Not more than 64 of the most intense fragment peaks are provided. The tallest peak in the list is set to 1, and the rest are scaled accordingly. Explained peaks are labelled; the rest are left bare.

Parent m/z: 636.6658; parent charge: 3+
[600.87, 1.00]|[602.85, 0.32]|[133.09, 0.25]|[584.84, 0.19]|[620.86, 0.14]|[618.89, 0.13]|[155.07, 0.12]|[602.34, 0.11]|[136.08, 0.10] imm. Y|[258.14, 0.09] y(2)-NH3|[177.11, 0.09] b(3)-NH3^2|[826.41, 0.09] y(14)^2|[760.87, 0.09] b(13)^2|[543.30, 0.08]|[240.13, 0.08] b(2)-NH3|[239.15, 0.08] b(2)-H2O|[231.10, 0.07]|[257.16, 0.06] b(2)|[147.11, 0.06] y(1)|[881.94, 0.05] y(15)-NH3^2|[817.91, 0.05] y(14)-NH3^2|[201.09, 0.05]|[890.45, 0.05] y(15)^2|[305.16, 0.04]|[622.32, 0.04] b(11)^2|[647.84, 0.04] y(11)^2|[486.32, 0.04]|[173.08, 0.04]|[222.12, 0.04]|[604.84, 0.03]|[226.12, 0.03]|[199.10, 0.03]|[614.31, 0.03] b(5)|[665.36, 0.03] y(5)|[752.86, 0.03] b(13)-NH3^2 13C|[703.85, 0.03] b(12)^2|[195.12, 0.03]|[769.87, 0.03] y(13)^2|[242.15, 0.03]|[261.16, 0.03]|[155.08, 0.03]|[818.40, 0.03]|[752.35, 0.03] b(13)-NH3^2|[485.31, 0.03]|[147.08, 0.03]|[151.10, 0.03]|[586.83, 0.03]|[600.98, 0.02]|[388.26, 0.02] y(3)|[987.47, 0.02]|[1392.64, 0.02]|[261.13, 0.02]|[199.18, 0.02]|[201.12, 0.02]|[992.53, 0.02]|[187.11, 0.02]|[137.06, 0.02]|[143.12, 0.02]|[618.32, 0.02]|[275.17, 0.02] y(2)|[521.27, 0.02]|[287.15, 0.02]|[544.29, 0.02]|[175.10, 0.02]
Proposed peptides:
* KQLEDGRTLSDYNIQK	very high, 99%
Modifications: none
Molecular formula: C81H134N24O29
Calculated mass: 1906.9749 Da
Precursor error: +0.4 ppm
Share of listed intensity explained: 27%
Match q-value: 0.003
Neutral mass: 1906.976 Da

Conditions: Sample organism: Homo sapiens. The sample: material: EBV-transformed B cell line, HLA-DQ peptidome. The experiment did not involve protease digestion of the sample. The instrument in this experiment was Q Exactive; ions were fragmented by HCD.